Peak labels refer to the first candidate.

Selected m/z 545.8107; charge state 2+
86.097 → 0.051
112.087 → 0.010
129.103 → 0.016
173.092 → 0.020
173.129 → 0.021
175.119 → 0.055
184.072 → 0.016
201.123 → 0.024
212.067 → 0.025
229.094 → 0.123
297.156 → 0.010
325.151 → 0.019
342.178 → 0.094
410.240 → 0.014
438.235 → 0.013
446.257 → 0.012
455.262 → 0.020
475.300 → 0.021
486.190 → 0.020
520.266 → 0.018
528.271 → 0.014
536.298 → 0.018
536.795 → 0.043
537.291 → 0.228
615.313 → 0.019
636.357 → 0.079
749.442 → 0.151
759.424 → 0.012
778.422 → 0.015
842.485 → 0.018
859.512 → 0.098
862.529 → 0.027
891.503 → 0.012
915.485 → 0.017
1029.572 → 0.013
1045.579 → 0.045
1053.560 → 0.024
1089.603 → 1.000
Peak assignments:
86.10 imm. L/I
112.09 imm. R-NH3
175.12 y1
212.07 b2-NH3
229.09 b2
325.15 b3-NH3
342.18 b3
438.24 b4-NH3
455.26 b4
520.27 y4-NH3
537.29 y4
636.36 y5
749.44 y6
862.53 y7
First choice: NNILVPHQR
Confidence: near certain, 99%
Could also be: n/a
Explained intensity: 37% | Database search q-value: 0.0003

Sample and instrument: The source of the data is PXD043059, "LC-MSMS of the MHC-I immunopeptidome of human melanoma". Sample: Homo sapiens. The sample: extract: MHC class I immunoprecipitated peptides. Take into account that no protease digestion was applied to these peptides. The measurements were made on orbitrap.